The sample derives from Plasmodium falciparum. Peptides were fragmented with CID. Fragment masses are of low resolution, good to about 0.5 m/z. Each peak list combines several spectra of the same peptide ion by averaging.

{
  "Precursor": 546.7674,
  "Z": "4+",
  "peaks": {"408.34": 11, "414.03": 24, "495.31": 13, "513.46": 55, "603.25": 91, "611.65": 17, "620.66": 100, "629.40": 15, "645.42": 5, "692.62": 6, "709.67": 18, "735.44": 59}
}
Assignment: RKS[Phospho]KGKDDINDIMNDLNK
Probability correct: 60%
Lower-ranked matches: another sequence or form (40%)
Marked peaks:
408.34  b10+++
414.03  b11-H3PO4+++
603.25  y5+
611.65  b10++
620.66  b11-H3PO4++